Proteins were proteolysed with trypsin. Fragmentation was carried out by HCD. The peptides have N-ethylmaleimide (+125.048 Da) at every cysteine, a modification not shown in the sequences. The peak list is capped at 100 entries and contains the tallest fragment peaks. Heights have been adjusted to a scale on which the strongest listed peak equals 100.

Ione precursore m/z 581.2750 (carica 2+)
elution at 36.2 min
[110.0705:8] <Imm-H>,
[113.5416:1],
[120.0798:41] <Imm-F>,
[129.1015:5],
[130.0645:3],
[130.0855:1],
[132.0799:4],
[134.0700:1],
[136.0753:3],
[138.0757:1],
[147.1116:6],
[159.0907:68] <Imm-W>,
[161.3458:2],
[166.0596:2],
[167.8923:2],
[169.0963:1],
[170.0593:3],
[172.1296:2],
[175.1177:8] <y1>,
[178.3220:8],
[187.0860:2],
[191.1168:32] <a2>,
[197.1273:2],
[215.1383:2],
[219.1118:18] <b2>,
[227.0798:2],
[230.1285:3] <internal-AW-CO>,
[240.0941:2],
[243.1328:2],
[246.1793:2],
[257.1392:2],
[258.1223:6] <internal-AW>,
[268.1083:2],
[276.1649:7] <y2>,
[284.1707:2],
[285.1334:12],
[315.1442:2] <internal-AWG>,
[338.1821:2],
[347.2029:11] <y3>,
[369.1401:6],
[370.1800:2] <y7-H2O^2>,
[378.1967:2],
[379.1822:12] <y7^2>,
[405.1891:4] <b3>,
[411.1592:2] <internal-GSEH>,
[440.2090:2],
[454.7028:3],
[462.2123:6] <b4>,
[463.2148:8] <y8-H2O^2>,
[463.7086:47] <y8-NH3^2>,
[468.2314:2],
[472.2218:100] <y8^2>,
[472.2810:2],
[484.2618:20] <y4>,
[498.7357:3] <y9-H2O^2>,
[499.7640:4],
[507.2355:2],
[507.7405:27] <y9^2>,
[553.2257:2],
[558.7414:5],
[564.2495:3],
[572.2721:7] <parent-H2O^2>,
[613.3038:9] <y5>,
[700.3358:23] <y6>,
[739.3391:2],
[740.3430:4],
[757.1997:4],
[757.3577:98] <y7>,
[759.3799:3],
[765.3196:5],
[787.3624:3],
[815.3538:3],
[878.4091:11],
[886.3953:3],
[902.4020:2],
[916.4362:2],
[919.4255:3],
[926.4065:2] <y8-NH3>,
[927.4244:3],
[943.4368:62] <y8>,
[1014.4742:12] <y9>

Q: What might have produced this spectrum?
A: FAWGSEHATR
ID confidence: 99%
Runners-up: none

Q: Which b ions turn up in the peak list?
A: b2, b3 and b4.

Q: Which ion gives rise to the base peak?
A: mz=472.2218; ion=y8^2; description=the last 8 residues (WGSEHATR), charge 2+

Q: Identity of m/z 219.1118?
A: The m/z 219.1118 peak is b2, meaning the first 2 residues (FA), charge 1+.